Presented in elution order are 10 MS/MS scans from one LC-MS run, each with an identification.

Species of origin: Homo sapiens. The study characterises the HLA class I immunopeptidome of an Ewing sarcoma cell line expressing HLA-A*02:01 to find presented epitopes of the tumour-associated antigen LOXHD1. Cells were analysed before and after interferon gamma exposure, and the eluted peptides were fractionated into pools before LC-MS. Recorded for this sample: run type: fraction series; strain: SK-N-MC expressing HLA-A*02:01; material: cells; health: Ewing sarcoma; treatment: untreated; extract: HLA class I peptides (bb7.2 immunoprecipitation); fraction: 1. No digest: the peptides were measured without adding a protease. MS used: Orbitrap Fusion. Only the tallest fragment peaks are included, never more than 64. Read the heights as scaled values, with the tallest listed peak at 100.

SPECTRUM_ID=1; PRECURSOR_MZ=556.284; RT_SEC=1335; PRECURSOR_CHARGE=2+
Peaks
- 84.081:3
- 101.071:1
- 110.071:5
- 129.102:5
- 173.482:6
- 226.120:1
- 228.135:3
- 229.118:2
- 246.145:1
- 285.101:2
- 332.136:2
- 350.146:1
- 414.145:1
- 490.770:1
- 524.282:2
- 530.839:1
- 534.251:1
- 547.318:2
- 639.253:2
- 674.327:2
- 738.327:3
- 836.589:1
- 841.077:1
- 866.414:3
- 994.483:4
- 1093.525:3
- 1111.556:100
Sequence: HM(ox)EPQVKQV
Confidence: 90%
Alternatives: none
Matched intensity: 84% | Source protein: Mitochondrial import inner membrane translocase subunit TIM14 (DNAJC19, Q96DA6) | Stretches of unproven order: H1-M2, P4-Q5
Assignments: y2 = 246.15, b2 = 285.10, b3 = 414.15, b5 = 639.25, b6 = 738.33, b7 = 866.41, b8 = 994.48, y2-H2O = 228.14, y2-NH3 = 229.12, b3-CH4SO = 350.15, b6-CH4SO = 674.33, prec-CH4SO^2 = 524.28, prec = 1111.56, immonium K-NH3 = 84.08, immonium Q = 101.07, immonium H = 110.07

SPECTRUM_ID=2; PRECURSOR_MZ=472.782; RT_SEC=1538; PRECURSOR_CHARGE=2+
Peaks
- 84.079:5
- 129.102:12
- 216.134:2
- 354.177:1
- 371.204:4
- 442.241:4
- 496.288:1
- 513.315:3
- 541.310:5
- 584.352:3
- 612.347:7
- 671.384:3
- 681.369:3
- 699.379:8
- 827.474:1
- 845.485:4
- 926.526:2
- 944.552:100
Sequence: RVDAVASKV
Confidence: 99%
Alternatives: none
Matched intensity: 85% | Source protein: Charged multivesicular body protein 1a (CHMP1A, Q9HD42) | Stretches of unproven order: R1-D3
Assignments: b3 = 371.20, b4 = 442.24, b5 = 541.31, b6 = 612.35, b7 = 699.38, b8 = 827.47, b3-NH3 = 354.18, b7-H2O = 681.37, a5 = 513.32, a6 = 584.35, a7 = 671.38, prec = 944.55

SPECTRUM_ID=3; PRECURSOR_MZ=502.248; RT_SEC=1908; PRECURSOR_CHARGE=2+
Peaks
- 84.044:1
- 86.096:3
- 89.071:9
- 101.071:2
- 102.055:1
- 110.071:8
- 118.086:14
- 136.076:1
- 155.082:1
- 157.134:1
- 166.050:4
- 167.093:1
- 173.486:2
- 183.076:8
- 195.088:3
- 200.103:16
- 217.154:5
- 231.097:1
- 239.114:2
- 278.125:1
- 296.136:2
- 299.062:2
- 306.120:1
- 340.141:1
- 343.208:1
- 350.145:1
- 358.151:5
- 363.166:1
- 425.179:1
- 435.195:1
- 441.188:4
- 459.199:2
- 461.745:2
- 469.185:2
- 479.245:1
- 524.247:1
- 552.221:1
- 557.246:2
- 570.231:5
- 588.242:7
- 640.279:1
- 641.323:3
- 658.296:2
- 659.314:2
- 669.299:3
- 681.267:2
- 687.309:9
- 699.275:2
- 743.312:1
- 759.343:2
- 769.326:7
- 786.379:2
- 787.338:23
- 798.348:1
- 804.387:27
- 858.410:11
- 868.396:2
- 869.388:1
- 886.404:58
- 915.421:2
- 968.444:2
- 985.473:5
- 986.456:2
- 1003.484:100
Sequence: AQYGHTEVV
Confidence: 99%
Alternatives: none
Matched intensity: 79% | Source protein: Ankyrin repeat and SAM domain-containing protein 1A (ANKS1A, Q92625) | Stretches of unproven order: A1-Q2, G4-H5
Assignments: y1 = 118.09, y2 = 217.15, y6 = 641.32, y7 = 804.39, b2 = 200.10, b3 = 363.17, b5 = 557.25, b6 = 658.30, b7 = 787.34, b8 = 886.40, y7-H2O = 786.38, y8-NH3 = 915.42, b2-NH3 = 183.08, b6-H2O = 640.28, b7-H2O = 769.33, b8-H2O = 868.40, b8-NH3^2 = 435.20, a7 = 759.34, a8 = 858.41, prec = 1003.48, internal-GH-CO = 167.09, internal-GH = 195.09, internal-TE = 231.10, internal-HT = 239.11, internal-GHT-H2O = 278.13, internal-GHT = 296.14, internal-YGH = 358.15, internal-GHTE = 425.18, internal-YGHT = 459.20, immonium E-H2O = 84.04, immonium Q = 101.07, immonium E = 102.06, immonium H = 110.07, immonium Y = 136.08

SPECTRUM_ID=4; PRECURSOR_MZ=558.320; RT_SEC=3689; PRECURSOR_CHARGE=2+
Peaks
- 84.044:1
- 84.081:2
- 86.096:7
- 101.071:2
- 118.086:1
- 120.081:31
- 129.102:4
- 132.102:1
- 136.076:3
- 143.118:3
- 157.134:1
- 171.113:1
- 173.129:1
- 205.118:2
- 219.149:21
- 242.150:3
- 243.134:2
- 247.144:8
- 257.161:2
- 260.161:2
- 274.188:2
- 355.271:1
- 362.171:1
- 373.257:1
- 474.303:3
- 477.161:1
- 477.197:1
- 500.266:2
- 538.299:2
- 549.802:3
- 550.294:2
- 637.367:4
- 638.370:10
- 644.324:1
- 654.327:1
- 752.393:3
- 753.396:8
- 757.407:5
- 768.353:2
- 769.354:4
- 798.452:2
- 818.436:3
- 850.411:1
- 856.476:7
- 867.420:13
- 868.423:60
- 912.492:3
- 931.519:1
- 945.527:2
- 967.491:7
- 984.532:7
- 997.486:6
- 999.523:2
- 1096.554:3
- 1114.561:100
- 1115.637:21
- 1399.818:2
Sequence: GLSKEEIVQL
Confidence: 90%
Alternatives: none
Matched intensity: 12% | Source protein: Transcription factor MafG (MAFG, O15525) | Stretches of unproven order: G1-L2, S3-E6
Assignments: y1 = 132.10, y2 = 260.16, y8 = 945.53, b2 = 171.11, b6 = 644.32, b7 = 757.41, b8 = 856.48, b9 = 984.53, y2-H2O = 242.15, y2-NH3 = 243.13, a2 = 143.12, prec-NH3^2 = 549.80, immonium E-H2O = 84.04, immonium K-NH3 = 84.08, immonium L/I = 86.10, immonium Q = 101.07
Probable second peptide in the scan: FVDDYTVRV, 2+, precursor 557.28. Ions: y1 = 118.09, b2 = 247.14, y2 = 274.19, b3 = 362.17, y3 = 373.26, y4 = 474.30, b4 = 477.20, y5 = 637.37, y6 = 752.39, y7 = 867.42

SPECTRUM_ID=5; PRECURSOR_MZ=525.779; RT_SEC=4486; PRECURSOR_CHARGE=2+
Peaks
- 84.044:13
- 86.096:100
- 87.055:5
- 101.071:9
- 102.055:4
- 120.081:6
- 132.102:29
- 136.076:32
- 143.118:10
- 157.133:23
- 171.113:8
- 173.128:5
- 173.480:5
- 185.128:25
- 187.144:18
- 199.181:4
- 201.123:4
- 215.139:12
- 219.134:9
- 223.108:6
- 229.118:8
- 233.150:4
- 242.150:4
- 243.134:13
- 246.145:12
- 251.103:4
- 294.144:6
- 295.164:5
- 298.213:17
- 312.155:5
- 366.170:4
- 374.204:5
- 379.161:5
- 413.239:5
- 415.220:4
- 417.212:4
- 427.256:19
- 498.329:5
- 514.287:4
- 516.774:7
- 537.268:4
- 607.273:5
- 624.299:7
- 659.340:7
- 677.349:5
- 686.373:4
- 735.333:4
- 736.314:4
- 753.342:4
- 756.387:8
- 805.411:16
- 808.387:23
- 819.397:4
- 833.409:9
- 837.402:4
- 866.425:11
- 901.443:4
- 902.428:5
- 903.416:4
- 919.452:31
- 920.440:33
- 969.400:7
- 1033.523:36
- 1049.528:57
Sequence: ALIESYQNL
Confidence: 99%
Alternatives: none
Matched intensity: 60% | Source protein: Abl interactor 1 (ABI1, Q8IZP0) | Stretches of unproven order: A1-L2
Assignments: y1 = 132.10, y2 = 246.15, y3 = 374.20, y4 = 537.27, y5 = 624.30, y6 = 753.34, y7 = 866.43, b2 = 185.13, b3 = 298.21, b4 = 427.26, b5 = 514.29, b6 = 677.35, b7 = 805.41, b8 = 919.45, y2-NH3 = 229.12, y5-NH3 = 607.27, y6-H2O = 735.33, y6-NH3 = 736.31, b6-H2O = 659.34, b8-H2O = 901.44, b8-NH3 = 902.43, a2 = 157.13, prec-H2O^2 = 516.77, internal-IE-CO = 215.14, internal-SY-CO = 223.11, internal-IE = 243.13, internal-SY = 251.10, internal-SYQ = 379.16, immonium E-H2O = 84.04, immonium L/I = 86.10, immonium N = 87.06, immonium Q = 101.07, immonium E = 102.06, immonium Y = 136.08

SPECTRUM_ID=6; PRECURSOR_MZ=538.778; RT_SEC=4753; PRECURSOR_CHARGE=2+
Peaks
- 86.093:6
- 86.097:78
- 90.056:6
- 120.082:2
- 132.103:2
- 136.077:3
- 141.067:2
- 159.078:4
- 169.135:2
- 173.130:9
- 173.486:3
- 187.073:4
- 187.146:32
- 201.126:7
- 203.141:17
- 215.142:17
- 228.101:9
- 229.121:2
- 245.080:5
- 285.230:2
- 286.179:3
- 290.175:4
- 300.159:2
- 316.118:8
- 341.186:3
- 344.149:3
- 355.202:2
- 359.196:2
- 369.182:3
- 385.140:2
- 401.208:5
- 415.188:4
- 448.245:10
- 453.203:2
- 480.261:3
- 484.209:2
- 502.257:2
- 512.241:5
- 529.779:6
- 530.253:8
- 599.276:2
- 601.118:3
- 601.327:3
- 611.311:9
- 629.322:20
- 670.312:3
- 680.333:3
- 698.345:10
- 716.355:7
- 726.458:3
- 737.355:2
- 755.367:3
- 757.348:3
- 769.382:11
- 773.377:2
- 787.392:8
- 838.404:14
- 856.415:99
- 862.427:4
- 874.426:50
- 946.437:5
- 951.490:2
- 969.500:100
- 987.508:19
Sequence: TLADEVSASLA
Confidence: 99%
Alternatives: none
Matched intensity: 87% | Source protein: Microtubule-associated protein tau (MAPT, P10636) | Stretches of unproven order: T1-L2
Assignments: y1 = 90.06, y2 = 203.14, y3 = 290.18, y5 = 448.25, y9 = 862.43, b2 = 215.14, b3 = 286.18, b4 = 401.21, b5 = 530.25, b6 = 629.32, b7 = 716.36, b8 = 787.39, b9 = 874.43, b10 = 987.51, y8-H2O = 773.38, b5-H2O = 512.24, b6-H2O = 611.31, b7-H2O = 698.35, b8-H2O = 769.38, b9-H2O = 856.42, b10-H2O = 969.50, a2 = 187.15, a5 = 502.26, a6 = 601.33, prec-H2O^2 = 529.78, internal-SA-H2O = 141.07, internal-SA = 159.08, internal-SL-CO = 173.13, internal-AD = 187.07, internal-SL = 201.13, internal-EV = 229.12, internal-DE = 245.08, internal-LAD = 300.16, internal-ADE = 316.12, internal-DEV = 344.15, internal-SASL = 359.20, internal-ADEV = 415.19, immonium L/I = 86.10

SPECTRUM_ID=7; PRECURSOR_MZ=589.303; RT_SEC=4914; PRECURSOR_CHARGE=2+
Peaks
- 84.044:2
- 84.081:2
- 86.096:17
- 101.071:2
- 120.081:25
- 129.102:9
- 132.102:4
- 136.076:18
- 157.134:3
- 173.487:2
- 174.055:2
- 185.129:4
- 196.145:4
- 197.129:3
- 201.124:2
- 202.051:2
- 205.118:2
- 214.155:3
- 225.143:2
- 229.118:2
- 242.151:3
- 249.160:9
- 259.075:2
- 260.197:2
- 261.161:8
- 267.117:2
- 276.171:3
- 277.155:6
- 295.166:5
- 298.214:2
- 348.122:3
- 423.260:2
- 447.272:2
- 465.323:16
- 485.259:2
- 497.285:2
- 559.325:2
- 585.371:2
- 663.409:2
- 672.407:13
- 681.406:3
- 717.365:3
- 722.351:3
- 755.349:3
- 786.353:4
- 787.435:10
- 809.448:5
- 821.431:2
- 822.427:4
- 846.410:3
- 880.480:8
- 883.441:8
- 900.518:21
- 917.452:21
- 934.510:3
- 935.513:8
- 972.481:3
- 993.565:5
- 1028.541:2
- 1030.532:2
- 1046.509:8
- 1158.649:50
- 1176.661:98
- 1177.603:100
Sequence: FLAEM(ox)FKYL
Confidence: 99%
Alternatives: none
Matched intensity: 42% | Source protein: ER degradation-enhancing alpha-mannosidase-like protein 3 (EDEM3, Q9BZQ6) | Stretches of unproven order: M5-F6
Assignments: y1 = 132.10, y2 = 295.17, y3 = 423.26, y5 = 717.37, y6 = 846.41, y7 = 917.45, y8 = 1030.53, b2 = 261.16, b6 = 755.35, b7 = 883.44, b8 = 1046.51, y4-NH3^2 = 277.16, prec = 1177.60, internal-AEM(ox) = 348.12, immonium E-H2O = 84.04, immonium K-NH3 = 84.08, immonium L/I = 86.10, immonium F = 120.08, immonium Y = 136.08
Probable second peptide in the scan: ALLAGSEYLKL, 2+, precursor 589.35. Ions: b2 = 185.13, y2 = 260.20, b3 = 298.21, y7 = 809.45, y8 = 880.48, y9 = 993.57

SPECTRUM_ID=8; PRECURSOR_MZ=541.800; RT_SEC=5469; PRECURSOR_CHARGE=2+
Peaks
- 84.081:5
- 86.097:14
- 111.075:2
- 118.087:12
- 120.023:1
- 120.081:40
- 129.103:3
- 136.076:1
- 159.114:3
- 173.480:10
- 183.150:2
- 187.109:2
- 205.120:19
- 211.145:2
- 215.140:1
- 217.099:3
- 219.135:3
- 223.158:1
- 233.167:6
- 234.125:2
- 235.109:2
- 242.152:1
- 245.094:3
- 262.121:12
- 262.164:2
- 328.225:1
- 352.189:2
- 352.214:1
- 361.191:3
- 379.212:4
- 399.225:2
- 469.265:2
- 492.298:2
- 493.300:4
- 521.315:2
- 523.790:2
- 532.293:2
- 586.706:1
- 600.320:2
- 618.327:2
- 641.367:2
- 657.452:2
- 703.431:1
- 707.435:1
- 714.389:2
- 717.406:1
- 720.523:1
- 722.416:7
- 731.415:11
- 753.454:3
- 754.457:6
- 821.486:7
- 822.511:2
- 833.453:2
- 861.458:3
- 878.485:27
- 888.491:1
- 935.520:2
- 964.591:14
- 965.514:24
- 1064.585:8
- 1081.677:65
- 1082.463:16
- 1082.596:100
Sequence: FNVKELFSV
Confidence: 99%
Alternatives: none
Matched intensity: 61% | Source protein: Small ribosomal subunit protein uS2m (MRPS2, Q9Y399) | Stretches of unproven order: K4-E5
Assignments: y1 = 118.09, y2 = 205.12, y3 = 352.19, y6 = 722.42, y7 = 821.49, y8 = 935.52, b2 = 262.12, b3 = 361.19, b5 = 618.33, b6 = 731.42, b7 = 878.49, b8 = 965.51, y2-H2O = 187.11, b2-NH3 = 245.09, b5-H2O = 600.32, b6-NH3 = 714.39, b7-NH3 = 861.46, a2 = 234.13, prec = 1082.60, immonium K-NH3 = 84.08, immonium L/I = 86.10, immonium F = 120.08

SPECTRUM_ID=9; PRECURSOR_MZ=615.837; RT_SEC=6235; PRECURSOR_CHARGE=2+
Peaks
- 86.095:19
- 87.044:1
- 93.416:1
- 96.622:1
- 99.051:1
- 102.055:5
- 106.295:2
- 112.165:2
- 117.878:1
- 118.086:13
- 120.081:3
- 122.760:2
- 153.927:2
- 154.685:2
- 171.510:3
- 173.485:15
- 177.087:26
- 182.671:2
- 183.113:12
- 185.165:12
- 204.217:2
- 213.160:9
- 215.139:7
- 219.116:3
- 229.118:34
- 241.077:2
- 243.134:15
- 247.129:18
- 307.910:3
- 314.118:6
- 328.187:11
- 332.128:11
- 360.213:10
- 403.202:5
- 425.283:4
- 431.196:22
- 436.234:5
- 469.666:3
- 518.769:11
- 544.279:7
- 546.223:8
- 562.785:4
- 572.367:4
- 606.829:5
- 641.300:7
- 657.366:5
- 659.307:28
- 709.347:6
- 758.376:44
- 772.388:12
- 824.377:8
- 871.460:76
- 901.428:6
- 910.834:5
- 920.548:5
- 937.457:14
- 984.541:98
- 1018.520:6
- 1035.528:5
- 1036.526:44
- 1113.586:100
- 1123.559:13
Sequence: VLDPSM(ox)VILEV
Confidence: 99%
Alternatives: none
Matched intensity: 71% | Source protein: Anaphase-promoting complex subunit 2 (ANAPC2, Q9UJX6) | Stretches of unproven order: V1-L2, P4-M6
Assignments: y1 = 118.09, y2 = 247.13, y3 = 360.21, y5 = 572.37, y9 = 1018.52, b2 = 213.16, b3 = 328.19, b6 = 659.31, b7 = 758.38, b8 = 871.46, b9 = 984.54, b10 = 1113.59, y2-H2O = 229.12, b6-H2O = 641.30, b9-CH4SO = 920.55, a2 = 185.17, prec-H2O^2 = 606.83, internal-LE-CO = 215.14, internal-LE = 243.13, internal-PSM(ox)-H2O = 314.12, internal-PSM(ox) = 332.13, internal-PSM(ox)V = 431.20, internal-PSM(ox)VI = 544.28, internal-PSM(ox)VIL = 657.37, immonium L/I = 86.10, immonium E = 102.06

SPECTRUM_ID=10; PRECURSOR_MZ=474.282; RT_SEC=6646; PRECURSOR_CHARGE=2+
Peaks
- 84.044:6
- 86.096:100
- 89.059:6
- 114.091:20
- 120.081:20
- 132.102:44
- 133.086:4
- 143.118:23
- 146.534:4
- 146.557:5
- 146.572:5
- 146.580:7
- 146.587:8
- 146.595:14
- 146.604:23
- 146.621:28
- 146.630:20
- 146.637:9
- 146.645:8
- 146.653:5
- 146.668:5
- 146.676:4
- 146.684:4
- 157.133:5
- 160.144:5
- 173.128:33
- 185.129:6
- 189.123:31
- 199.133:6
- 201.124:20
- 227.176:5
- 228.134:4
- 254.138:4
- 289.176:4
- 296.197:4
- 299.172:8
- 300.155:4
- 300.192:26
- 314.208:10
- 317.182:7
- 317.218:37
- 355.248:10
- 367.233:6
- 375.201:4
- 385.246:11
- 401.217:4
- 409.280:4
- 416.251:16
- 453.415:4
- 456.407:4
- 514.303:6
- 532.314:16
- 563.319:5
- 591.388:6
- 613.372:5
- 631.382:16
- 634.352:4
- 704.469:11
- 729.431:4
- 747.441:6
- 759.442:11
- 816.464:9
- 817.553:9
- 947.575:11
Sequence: SLLAFVQGL
Confidence: 99%
Alternatives: none
Matched intensity: 57% | Source protein: Solute carrier family 49 member 4 (SLC49A4, Q96SL1) | Stretches of unproven order: S1-L2
Assignments: y1 = 132.10, y2 = 189.12, y3 = 317.18, y4 = 416.25, y5 = 563.32, y6 = 634.35, y7 = 747.44, b2 = 201.12, b3 = 314.21, b4 = 385.25, b5 = 532.31, b6 = 631.38, b7 = 759.44, b8 = 816.46, y1-H2O = 114.09, y3-H2O = 299.17, y3-NH3 = 300.16, b3-H2O = 296.20, b4-H2O = 367.23, b5-H2O = 514.30, b6-H2O = 613.37, a2 = 173.13, internal-LA-CO = 157.13, internal-LA = 185.13, internal-LL = 227.18, internal-VQ = 228.13, internal-FVQ = 375.20, immonium Q-NH3 = 84.04, immonium L/I = 86.10, immonium F = 120.08